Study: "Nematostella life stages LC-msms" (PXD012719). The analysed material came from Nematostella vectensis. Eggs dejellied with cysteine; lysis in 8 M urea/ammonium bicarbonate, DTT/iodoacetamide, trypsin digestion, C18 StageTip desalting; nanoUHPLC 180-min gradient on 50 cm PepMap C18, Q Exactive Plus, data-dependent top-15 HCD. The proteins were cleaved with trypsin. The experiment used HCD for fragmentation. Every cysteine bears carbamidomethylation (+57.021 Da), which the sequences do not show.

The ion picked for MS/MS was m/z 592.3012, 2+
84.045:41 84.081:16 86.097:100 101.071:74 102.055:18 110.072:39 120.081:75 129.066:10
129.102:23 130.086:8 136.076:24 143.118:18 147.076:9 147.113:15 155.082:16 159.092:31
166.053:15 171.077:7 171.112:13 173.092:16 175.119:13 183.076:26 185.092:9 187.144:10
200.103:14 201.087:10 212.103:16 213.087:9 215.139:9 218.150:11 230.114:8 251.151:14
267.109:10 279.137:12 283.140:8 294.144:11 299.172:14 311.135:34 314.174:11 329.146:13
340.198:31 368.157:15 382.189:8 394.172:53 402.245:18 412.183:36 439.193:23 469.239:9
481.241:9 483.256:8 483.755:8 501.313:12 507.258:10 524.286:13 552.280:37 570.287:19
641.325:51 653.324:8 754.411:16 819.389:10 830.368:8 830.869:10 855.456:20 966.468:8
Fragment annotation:
imm. E-H2O: 84.05
imm. L/I: 86.10
imm. Q: 101.07
a1+: 102.06
imm. H: 110.07
a2+: 173.09
b2-H2O+: 183.08
b2+: 201.09
b3-H2O+: 311.14
b3+: 329.15
y3+: 340.20
int(TEH): 368.16
b4-H2O+: 412.18
int(ATEH): 439.19
y4+: 469.24
int(TEHL): 481.24
y9-H2O++: 483.26
y9-H2O++ isotope: 483.76
y5-H2O+: 552.28
y5+: 570.29
y6+: 641.33
y7+: 754.41
y8+: 855.46
Proposed peptide: EAQTIATEHLA
Assignment confidence: 0.99
Modifications: none; Elemental formula: C50H82N14O19; Mass error: -0.2 ppm; Intensity explained: 51%; Bond coverage: 7 of 10; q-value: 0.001; Organism: Nematostella vectensis; Peptide ends: one end was not made by the enzyme; Order not shown by the fragments: E1-A2, H9-A11